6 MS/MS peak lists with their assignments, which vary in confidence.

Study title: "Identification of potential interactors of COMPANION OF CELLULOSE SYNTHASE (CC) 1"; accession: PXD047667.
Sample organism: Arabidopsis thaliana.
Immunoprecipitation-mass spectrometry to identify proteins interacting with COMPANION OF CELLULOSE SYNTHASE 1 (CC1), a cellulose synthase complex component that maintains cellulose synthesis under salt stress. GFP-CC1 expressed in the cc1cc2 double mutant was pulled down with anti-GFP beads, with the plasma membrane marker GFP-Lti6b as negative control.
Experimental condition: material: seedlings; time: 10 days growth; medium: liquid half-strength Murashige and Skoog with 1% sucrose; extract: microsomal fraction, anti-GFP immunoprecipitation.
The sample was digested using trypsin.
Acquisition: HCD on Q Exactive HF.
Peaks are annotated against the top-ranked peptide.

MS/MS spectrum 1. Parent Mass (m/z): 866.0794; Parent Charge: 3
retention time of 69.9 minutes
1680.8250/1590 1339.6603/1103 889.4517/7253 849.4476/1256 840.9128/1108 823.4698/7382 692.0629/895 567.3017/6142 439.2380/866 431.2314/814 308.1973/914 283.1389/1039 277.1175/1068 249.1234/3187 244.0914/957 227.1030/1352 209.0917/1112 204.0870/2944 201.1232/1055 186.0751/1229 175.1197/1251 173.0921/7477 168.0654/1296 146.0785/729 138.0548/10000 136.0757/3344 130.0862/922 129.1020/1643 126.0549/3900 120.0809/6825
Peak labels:
ion	m/z
y1	175.1197
y4	567.3017
y11	1339.6603
y14	1680.8250
y14++	840.9128
y15++	889.4517
b2	277.1175
a2	249.1234
LPP internal	308.1973
PPIM internal	439.2380
Imm-F	120.0809
Interpretation: FEDQEGLPPIMTSLEVQDH(cam)PTR
Conf.: outside chance
Alternatives: none in contention

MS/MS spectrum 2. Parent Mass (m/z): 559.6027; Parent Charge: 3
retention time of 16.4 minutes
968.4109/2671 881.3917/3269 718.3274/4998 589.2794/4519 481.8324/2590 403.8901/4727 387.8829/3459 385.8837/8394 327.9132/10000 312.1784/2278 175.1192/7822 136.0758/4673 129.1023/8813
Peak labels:
ion	m/z
y1	175.1192
y2	312.1784
y4	589.2794
y5	718.3274
y6	881.3917
Imm-Y	136.0758
Interpretation: IKHNNTSYENYHR as its M+1 isotope
Conf.: secure
Alternatives: none in contention
PTMs: none | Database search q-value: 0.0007

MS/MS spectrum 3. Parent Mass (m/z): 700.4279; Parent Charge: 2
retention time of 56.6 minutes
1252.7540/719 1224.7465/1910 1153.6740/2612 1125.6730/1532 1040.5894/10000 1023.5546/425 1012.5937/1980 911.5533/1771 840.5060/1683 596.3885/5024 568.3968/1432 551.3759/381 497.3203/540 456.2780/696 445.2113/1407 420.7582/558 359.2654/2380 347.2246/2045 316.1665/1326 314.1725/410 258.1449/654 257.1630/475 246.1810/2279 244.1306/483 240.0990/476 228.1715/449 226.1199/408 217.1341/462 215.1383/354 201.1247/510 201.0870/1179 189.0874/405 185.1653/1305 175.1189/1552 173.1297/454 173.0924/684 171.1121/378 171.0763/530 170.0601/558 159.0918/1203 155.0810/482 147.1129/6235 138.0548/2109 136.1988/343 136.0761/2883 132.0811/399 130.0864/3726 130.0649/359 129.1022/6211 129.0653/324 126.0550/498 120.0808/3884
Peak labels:
ion	m/z
y1	147.1129
y2	246.1810
y3	359.2654
b11	1040.5894
b12	1153.6740
b13	1252.7540
y1-H2O	129.1022
y1-NH3	130.0864
y2-H2O	228.1715
y4-H2O	456.2780
b11-NH3	1023.5546
a11	1012.5937
a12	1125.6730
a13	1224.7465
GSV-H2O internal	226.1199
GSV internal	244.1306
IGS internal	258.1449
Interpretation: KIGSVIGRGGDIVK as its M+1 isotope
Conf.: uncertain
Alternatives: none in contention

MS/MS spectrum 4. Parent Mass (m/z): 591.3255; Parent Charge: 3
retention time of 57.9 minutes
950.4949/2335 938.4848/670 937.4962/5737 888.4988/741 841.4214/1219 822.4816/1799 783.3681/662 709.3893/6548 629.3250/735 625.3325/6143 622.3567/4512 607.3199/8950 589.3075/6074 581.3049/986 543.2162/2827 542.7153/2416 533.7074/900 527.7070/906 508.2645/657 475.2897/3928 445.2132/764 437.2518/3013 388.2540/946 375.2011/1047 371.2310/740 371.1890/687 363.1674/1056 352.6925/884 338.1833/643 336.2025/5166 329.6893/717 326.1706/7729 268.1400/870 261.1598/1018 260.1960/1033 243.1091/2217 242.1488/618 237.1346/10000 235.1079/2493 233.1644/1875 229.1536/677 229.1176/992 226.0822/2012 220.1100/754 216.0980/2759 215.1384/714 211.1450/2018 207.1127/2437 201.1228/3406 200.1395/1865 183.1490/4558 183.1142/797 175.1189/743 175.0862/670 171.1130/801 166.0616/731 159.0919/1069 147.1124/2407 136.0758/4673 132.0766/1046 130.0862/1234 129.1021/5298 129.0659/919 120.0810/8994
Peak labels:
ion	m/z
y1	147.1124
y2	260.1960
y3	388.2540
y4	475.2897
y5	622.3567
y6	709.3893
y7	822.4816
y8	937.4962
b2	237.1346
b3	336.2025
b4	437.2518
b6	625.3325
b9	950.4949
y1-H2O	129.1021
y1-NH3	130.0862
y3-NH3	371.2310
b6-H2O	607.3199
b7-H2O++	352.6925
VT-H2O internal	183.1142
PI-CO internal	183.1490
VT internal	201.1228
SF-CO internal	207.1127
PI internal	211.1450
SQ internal	216.0980
ID internal	229.1176
SF internal	235.1079
QI internal	242.1488
PID internal	326.1706
HVT internal	338.1833
FSQ internal	363.1674
Imm-F	120.0810
Interpretation: VHVTSTPIDLSFSQIK
Conf.: secure
Alternatives: none in contention
PTMs: none | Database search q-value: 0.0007 | Peptide ends: one end was not made by the enzyme

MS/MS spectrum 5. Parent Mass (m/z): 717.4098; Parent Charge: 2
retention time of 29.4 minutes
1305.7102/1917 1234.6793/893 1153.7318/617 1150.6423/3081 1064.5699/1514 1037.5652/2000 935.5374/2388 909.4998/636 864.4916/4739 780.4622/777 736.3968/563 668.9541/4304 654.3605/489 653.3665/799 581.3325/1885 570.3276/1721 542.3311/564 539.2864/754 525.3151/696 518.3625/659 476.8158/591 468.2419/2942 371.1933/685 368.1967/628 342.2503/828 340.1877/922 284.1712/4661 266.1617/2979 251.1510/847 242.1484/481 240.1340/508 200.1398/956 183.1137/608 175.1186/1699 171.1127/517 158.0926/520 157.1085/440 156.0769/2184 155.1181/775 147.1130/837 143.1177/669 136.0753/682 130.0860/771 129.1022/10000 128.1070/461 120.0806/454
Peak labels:
ion	m/z
y1	147.1130
y2	284.1712
y4	525.3151
y5	654.3605
y7	864.4916
y8	935.5374
y9	1064.5699
y11	1234.6793
y12	1305.7102
y12++	653.3665
b2	200.1398
b6	570.3276
b8	780.4622
b9	909.4998
b10	1037.5652
b11	1150.6423
y1-H2O	129.1022
y1-NH3	130.0860
y2-H2O	266.1617
b2-NH3	183.1137
b3-NH3	240.1340
a6	542.3311
GL-CO internal	143.1177
GL internal	171.1127
QI internal	242.1484
IH internal	251.1510
PLE internal	340.1877
LEQ internal	371.1933
PLEQI internal	581.3325
Interpretation: KAGLEAPLEQIHK
Conf.: secure
Alternatives: none in contention
PTMs: none | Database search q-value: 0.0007 | Protein's organism: Arabidopsis thaliana | Peptide ends: one end was not made by the enzyme

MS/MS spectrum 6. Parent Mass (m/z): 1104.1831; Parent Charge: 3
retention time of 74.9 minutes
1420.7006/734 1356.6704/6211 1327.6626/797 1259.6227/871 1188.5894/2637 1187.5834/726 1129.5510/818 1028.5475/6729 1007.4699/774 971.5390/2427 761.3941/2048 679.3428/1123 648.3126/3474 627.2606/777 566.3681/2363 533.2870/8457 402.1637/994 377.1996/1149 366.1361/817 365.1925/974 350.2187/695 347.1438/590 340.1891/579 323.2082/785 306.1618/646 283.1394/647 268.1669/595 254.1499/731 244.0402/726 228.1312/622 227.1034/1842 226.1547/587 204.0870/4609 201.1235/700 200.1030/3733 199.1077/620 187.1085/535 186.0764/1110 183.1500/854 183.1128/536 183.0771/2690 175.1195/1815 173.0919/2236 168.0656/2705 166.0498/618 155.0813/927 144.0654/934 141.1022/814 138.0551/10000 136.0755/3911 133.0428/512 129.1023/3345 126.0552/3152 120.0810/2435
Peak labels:
ion	m/z
y1	175.1195
y2	306.1618
y3	377.1996
y5	533.2870
y6	648.3126
y7	761.3941
y9	971.5390
y10	1028.5475
y11	1188.5894
y12	1259.6227
y13	1356.6704
b2	200.1030
b4	402.1637
b2-NH3	183.0771
PG internal	155.0813
PGV internal	254.1499
GPL internal	268.1669
VIH internal	350.2187
PGVEED internal	627.2606
Imm-C(cam)	133.0428
Imm-Y	136.0755
Interpretation: AQSDYADIVIHN(deam)PGVEEDPAC(cam)GPLIDGVAMR
Conf.: favoured
Alternatives: AQSDYADIVIHNPGVEEDPAC(cam)GPLIDGVAMR as its M+1 isotope - outside chance